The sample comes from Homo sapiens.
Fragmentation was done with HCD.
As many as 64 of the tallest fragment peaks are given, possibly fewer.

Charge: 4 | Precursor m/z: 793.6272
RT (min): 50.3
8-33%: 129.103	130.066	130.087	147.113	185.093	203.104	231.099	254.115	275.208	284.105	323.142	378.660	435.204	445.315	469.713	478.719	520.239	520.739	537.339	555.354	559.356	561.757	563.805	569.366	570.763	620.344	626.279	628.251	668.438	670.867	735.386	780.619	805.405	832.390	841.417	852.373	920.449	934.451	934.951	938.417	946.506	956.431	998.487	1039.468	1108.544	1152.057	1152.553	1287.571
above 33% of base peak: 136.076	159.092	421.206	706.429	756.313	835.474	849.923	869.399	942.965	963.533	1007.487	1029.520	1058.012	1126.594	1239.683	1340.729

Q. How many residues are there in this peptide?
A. A total of 27 residues.

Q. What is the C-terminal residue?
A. Lysine, symbol K.

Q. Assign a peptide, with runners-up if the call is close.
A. AGM[Oxidation]TNHQLSTTEWNDETLYQEFNGLKK
Match confidence: almost certain, 99%
Not ruled out: none

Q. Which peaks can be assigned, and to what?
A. 147.113 is y1, 275.208 is y2, 445.315 is y4, 559.356 is y5, 706.429 is y6, 835.474 is y7, 963.533 is y8, 1126.594 is y9, 563.805 is y9++, 1239.683 is y10, 620.344 is y10++, 1340.729 is y11, 670.867 is y11++, 735.386 is y12++, 849.923 is y14++, 942.965 is y15++, 1007.487 is y16++, 1058.012 is y17++, 1108.544 is y18++, 1152.057 is y19++, 628.251 is b6, 756.313 is b7, 378.660 is b7++, 869.399 is b8, 435.204 is b8++, 956.431 is b9, 478.719 is b9++, 1287.571 is b12, 129.103 is y1-H2O, 130.087 is y1-NH3, 946.506 is y8-NH3, 841.417 is y14-NH3++, 934.451 is y15-NH3++, 998.487 is y16-H2O++, 805.405 is b8-CH4SO, 852.373 is b8-NH3, 938.417 is b9-H2O, 469.713 is b9-H2O++, 1039.468 is b10-H2O, 520.239 is b10-H2O++, 570.763 is b11-H2O++, 185.093 is internal TT-H2O, 203.104 is internal TT, 231.099 is internal TE, 136.076 is immonium Y, 159.092 is immonium W, 520.739 is b10-H2O++ M+1, 934.951 is y15-NH3++ M+1, 1152.553 is y19++ M+1

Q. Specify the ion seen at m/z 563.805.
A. At m/z 563.805: y9++, corresponding to the last 9 residues (YQEFNGLKK), charge 2+.

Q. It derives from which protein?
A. Chitotriosidase-1 (CHIT1, Q13231), residues 59 to 85.

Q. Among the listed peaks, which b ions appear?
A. b6, b7, b8, b9 and b12.

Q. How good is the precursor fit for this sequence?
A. The expected m/z is 793.6226, making the error +5.7 ppm.